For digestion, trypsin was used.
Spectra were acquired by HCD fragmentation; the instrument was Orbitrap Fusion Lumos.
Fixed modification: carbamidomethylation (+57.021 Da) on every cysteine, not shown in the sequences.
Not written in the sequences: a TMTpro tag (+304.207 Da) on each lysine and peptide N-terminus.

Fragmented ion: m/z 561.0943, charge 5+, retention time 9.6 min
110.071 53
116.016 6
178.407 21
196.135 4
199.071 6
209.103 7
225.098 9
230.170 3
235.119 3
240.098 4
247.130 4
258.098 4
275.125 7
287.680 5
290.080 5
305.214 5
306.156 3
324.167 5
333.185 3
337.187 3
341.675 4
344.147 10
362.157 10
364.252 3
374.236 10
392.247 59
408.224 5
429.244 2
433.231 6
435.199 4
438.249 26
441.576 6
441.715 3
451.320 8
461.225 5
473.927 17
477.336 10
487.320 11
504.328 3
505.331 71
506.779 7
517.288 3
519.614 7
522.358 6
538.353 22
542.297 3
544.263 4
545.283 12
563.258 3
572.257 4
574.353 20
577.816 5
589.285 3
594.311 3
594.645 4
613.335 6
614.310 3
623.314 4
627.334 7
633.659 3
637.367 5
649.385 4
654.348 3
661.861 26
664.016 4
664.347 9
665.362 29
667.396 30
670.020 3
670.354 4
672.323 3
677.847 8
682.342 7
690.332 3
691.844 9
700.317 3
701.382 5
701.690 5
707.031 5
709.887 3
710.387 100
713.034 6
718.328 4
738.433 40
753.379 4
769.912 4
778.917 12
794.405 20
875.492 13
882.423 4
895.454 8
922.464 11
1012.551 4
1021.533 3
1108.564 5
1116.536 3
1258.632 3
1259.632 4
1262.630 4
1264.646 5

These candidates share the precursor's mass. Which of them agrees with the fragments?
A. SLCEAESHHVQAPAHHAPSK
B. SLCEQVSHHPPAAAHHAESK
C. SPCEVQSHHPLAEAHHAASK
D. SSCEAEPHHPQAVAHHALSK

B - SLCEQVSHHPPAAAHHAESK. Matched b and y ions: 8 for A, 31 for B, 6 for C and 3 for D.

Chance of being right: 0.99
Explained peaks:
110.071 imm H
209.103 int AH
225.098 int SH
235.119 int HP
247.130 int HH-28
275.125 int HH
290.080 int CE
305.214 tag ion
306.156 int VSH-18
324.167 int VSH
337.187 int PPAA
344.147 int SHH-18
362.157 int SHH
364.252 a1
392.247 b1
408.224 int PPAAA
429.244 y5-18^2
438.249 y5^2
441.576 y10^3
451.320 y1
461.225 int VSHH
473.927 y11^3
477.336 a2
487.320 b2-18
505.331 b2
506.779 y6^2
519.614 y12^3
538.353 y2
542.297 y7^2
545.283 int PPAAAH
577.816 y8^2
594.311 y14^3
594.645 y14^3 M+1
613.335 y9^2
614.310 b8-18^2
623.314 b8^2
627.334 y15^3
637.367 a3
649.385 y3-18
661.861 y10^2
665.362 b3
667.396 y3
670.020 y16^3
670.354 y16^3 M+1
691.844 b9^2
701.382 y11-18^2
710.387 y11^2
713.034 y17^3
738.433 y4
769.912 y12-18^2
778.917 y12^2
794.405 b4
875.492 y5
895.454 b14^2
922.464 b5
1012.551 y6
1021.533 b6
1108.564 b7